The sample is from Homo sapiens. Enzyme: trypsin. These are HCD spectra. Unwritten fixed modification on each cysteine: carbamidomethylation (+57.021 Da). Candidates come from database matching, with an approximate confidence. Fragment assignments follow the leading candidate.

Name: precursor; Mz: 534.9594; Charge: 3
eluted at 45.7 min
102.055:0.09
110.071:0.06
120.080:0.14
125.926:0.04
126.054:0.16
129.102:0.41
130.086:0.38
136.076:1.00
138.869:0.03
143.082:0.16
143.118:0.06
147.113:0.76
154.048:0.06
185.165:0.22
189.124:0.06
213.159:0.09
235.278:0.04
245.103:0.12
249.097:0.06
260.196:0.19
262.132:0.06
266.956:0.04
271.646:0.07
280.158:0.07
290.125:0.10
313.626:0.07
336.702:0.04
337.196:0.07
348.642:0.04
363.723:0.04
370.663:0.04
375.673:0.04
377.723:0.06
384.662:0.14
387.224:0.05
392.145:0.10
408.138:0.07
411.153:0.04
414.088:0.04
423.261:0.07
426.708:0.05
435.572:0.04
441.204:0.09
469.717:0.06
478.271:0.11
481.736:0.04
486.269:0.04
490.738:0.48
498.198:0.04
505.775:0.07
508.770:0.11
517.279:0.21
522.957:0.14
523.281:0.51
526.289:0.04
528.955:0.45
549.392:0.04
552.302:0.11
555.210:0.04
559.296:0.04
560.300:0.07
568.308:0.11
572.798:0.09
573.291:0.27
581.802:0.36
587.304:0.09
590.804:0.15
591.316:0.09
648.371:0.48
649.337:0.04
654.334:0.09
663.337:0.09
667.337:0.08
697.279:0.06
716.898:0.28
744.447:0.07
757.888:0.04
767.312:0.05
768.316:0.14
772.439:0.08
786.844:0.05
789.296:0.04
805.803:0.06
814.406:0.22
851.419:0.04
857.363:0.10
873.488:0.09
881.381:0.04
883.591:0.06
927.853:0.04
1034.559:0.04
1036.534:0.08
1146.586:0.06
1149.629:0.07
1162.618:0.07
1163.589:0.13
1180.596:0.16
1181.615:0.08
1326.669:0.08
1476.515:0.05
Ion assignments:
* 147.113 = y1
* 260.196 = y2
* 423.261 = y3
* 552.302 = y4
* 667.337 = y5
* 814.406 = y6
* 648.371 = y10^2
* 716.898 = y11^2
* 478.271 = y11^3
* 526.289 = b8^2
* 1180.596 = b9
* 590.804 = b9^2
* 129.102 = y1-H2O
* 130.086 = y1-NH3
* 290.125 = b2-H2O
* 560.300 = b4-NH3
* 280.158 = b4-H2O^2
* 336.702 = b5-H2O^2
* 337.196 = b5-NH3^2
* 772.439 = b6-NH3
* 1034.559 = b8-NH3
* 517.279 = b8-H2O^2
* 1162.618 = b9-H2O
* 1163.589 = b9-NH3
* 581.802 = b9-H2O^2
* 1326.669 = b10-NH3
* 663.337 = b10-H2O^2
* 143.082 = a1
* 528.955 = precursor-H2O^3
* 185.165 = int. LV-CO
* 213.159 = int. LV
* 392.145 = int. FDE
* 408.138 = int. DEY
* 555.210 = int. FDEY
* 102.055 = imm E
* 110.071 = imm H
* 120.080 = imm F
* 136.076 = imm Y
Proposed peptide: (ac)-QHLRLVFDEYLK (confidence 99%)
Mods: acetylation on the N-terminus; Molecular formula: C75H115N19O20; Explained intensity: 59%; Backbone bonds with an ion: 8 of 11; Protein's organism: Homo sapiens; Precursor neutral mass: 1601.856 Da